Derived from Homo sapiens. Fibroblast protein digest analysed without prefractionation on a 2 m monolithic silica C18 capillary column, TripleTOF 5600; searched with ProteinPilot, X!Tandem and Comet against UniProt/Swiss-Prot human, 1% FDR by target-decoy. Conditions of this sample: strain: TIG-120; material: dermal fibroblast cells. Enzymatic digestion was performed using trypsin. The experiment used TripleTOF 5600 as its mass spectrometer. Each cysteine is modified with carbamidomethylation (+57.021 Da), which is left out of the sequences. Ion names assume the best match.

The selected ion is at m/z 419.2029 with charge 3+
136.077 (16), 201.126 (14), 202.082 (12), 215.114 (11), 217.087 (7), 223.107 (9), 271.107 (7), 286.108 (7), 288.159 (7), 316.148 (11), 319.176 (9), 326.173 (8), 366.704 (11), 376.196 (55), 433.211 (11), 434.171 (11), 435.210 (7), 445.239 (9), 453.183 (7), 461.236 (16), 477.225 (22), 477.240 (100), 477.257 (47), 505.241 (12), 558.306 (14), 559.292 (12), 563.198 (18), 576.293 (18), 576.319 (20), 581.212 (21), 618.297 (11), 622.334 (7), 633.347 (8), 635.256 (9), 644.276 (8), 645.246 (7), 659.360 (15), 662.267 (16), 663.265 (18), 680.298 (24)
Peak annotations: 319.176 -> y3 +SGR, 376.196 -> y4 +G, 477.240 -> y5 +T, 576.319 -> y6 +V, 581.212 -> b5, 680.298 -> b6 +V, 215.114 -> y2-NH3, 558.306 -> y6-H2O, 559.292 -> y6-NH3, 434.171 -> b4-H2O, 662.267 -> b6-H2O, 663.265 -> b6-NH3, 223.107 -> a2, 201.126 -> internal VT, 136.077 -> immonium Y
Likeliest peptide: YSNSEVVTGSGR 0.90
Calculated mass: 1254.5840 Da
Error: +2.2 ppm
Cleavages seen: 5 of 11
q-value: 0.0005
Species: Homo sapiens
Order taken from the database: Y1-E5, S10-R12